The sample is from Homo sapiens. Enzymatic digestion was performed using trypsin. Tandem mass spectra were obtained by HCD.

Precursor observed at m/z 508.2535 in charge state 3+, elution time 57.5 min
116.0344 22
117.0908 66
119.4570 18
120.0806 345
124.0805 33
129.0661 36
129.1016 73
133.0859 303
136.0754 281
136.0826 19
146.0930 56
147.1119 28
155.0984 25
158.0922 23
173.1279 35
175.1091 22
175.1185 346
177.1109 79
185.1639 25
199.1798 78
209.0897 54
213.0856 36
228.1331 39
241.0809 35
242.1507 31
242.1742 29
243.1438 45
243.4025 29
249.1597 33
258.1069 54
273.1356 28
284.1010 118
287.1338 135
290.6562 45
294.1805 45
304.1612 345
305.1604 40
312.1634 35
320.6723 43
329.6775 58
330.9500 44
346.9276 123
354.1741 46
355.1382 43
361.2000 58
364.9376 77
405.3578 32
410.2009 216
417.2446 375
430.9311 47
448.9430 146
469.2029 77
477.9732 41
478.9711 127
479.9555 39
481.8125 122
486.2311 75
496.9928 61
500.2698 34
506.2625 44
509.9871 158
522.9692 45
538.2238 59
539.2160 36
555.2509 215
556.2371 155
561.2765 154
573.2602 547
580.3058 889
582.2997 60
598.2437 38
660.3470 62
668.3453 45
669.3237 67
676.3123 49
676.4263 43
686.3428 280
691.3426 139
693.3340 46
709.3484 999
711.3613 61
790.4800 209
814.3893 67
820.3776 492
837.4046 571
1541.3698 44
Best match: NKQDSLQEYLER
Confidence: almost certain
Mass error: -2.4 ppm; Cleavages seen: 9 of 11; From protein: Thioredoxin domain-containing protein 3 (NME8, Q8N427); Protein positions: 269-280; Protein's organism: Homo sapiens; Order not fixed by the main ion series: N1-K2, Q3-D4
Fragment assignments: Imm-Y 136.0754 | y1-NH3 158.0922 | y1 175.1185 | int. LQ 242.1507 | b2 243.1438 | int. QE 258.1069 | b5^2+ 287.1338 | y4^2+ 290.6562 | y2 304.1612 | b3-NH3 354.1741 | y6-H2O^2+ 410.2009 | y3 417.2446 | b4-NH3 469.2029 | b4 486.2311 | b5-H2O 555.2509 | b5-NH3 556.2371 | b5 573.2602 | y4 580.3058 | b6-NH3 669.3237 | b6 686.3428 | y5-H2O 691.3426 | y5 709.3484 | y6-NH3 820.3776 | y6 837.4046